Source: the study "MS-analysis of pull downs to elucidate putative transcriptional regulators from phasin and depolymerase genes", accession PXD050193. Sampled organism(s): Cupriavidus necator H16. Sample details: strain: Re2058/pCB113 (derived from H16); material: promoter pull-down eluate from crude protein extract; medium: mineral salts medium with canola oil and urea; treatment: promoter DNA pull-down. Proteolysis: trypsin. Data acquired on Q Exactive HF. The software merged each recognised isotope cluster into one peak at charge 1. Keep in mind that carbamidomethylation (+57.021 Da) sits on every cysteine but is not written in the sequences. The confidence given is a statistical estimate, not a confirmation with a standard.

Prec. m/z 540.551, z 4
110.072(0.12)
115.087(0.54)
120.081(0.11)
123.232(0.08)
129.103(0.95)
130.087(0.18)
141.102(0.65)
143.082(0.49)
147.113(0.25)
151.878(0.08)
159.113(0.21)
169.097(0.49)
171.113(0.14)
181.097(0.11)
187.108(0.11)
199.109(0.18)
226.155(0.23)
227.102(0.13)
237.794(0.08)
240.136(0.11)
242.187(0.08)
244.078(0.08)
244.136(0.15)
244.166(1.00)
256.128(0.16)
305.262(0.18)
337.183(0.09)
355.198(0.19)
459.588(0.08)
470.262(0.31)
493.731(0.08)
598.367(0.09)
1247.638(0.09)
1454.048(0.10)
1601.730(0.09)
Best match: AATPASVASERPAAPAIKPEPK (high)
Modified residues: none
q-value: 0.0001
Measured neutral mass: 2158.175 Da
Peak annotations: {"147.113": "y1", "244.166": "y2", "187.108": "y3^2+", "470.262": "y4", "143.082": "b2", "129.103": "y1-H2O", "130.087": "y1-NH3", "226.155": "y2-H2O", "355.198": "y3-H2O", "115.087": "a2", "240.136": "internal PAA", "256.128": "internal PAS"}